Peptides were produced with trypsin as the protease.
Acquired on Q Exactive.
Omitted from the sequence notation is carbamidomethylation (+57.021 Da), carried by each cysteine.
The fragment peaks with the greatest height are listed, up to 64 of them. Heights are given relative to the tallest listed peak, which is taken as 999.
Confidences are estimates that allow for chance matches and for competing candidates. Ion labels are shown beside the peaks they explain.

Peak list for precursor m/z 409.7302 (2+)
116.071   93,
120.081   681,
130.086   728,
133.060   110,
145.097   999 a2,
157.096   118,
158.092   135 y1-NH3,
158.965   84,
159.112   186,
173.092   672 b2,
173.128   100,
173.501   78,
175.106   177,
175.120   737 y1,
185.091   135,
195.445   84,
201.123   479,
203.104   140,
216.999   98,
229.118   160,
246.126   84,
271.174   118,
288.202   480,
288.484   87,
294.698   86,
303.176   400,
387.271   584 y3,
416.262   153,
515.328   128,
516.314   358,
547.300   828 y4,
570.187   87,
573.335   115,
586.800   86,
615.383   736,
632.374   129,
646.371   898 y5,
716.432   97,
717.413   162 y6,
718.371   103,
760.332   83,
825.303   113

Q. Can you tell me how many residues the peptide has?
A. The peptide is 7 residues long.

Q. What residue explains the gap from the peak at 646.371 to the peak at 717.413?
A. The spacing of 71.042 matches alanine (A), whose residue mass is 71.037.

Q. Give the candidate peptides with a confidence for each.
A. TAVCLVR, confident, 98%

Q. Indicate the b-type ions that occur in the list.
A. b2.

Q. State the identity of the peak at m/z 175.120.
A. m/z 175.120 represents y1, namely the last residue (R), charge 1+.

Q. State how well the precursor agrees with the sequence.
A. Since the calculated m/z is 409.7313, the error works out to -2.6 ppm.